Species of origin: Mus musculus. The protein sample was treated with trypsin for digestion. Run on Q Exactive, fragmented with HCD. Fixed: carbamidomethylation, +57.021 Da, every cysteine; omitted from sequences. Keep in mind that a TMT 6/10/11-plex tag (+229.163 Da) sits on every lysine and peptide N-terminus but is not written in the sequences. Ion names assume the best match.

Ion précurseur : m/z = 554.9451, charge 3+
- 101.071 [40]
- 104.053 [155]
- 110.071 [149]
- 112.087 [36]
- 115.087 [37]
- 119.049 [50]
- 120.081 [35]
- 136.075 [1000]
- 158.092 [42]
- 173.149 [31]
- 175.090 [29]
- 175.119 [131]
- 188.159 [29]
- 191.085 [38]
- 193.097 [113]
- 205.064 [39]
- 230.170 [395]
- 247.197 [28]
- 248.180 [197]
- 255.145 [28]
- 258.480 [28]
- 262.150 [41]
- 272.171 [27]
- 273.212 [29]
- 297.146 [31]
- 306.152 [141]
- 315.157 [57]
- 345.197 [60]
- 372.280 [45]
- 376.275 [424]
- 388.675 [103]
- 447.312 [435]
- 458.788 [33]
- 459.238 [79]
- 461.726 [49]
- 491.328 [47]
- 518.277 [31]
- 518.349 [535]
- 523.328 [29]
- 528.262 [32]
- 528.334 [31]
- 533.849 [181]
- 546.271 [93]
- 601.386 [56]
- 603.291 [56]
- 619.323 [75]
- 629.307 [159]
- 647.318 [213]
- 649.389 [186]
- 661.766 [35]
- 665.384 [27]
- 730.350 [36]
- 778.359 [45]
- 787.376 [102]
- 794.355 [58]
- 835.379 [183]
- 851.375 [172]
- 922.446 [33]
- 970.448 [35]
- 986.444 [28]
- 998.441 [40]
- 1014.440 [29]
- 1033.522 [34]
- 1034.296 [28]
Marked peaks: 136.08: immonium Y | 518.35: y3 | 447.31: y2 | 376.28: y1 | 230.17: whole tag | 647.32: b4 | 649.39: y4 | 851.38: b6 | 629.31: b4-H2O | 104.05: immonium M | 787.38: b6-CH4SO | 546.27: b3 | 459.24: b2 | 619.32: a4 | 345.20: b1 | 794.36: b5 | 205.06: int M(+15.99)G | 730.35: b5-CH4SO | 528.26: b3-H2O | 518.28: a3 | 1014.44: b7 | 986.44: a7
Proposed sequence: DNSTM(+15.99)GYMAAK - moderate, 75%; DNSTMGYM(+15.99)AAK - very weak, 25%
Positional isomers that this scan does not fully resolve.
From protein: Heat shock protein HSP 90-alpha (Hsp90aa1, P07901) | Observed mass: 1661.813 Da